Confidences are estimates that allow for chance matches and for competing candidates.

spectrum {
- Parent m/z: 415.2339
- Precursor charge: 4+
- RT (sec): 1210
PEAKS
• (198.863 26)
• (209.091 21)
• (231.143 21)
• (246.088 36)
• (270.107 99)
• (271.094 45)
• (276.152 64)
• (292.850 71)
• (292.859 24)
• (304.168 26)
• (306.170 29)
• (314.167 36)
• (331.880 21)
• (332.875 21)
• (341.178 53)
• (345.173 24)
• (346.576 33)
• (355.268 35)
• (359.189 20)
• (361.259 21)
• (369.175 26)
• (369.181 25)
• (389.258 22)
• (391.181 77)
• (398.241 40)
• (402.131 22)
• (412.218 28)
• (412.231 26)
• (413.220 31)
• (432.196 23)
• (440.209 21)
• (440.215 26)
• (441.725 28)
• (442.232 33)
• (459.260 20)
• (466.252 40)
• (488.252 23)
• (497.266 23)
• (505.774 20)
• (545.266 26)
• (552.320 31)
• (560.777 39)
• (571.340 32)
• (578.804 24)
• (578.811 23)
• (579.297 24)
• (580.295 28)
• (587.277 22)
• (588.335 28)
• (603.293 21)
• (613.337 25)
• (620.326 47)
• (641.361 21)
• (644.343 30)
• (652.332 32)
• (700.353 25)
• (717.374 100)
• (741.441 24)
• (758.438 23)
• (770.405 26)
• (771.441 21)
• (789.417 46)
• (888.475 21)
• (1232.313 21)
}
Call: IIKFPGDVAPKTDKE
Probability: 0.99
PTMs: none | Molecular formula: C76H124N18O23 | Explained intensity: 35% | Bonds covered: 7 of 14 | Source protein: 72 kDa type IV collagenase (Mmp2, P33434) | Protein positions: 34-48 | Species: Mus musculus | Residues whose order the peaks leave open: I1-K3, P5-D7, V8-A9, K11-T12, K14-E15
Identified fragments:
int. PGD 270.107
y(2) 276.152
int. KTD 345.173
b(3) 355.268
y(6)++ 359.189
int. PGDV 369.175
y(3) 391.181
int. APKT 398.241
int. PGDVA 440.215
y(11)++ 578.804
y(5)-NH3 603.293
y(5) 620.326
y(12)++ 652.332
y(6)-NH3 700.353
y(6) 717.374
y(7)-H2O 770.405
b(7) 771.441

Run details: The origin of the sample is Mus musculus. Recorded for this sample: material: plasma; extract: endogenous peptide extract. Prep note: protease digestion skipped. The instrument used was timsTOF HT.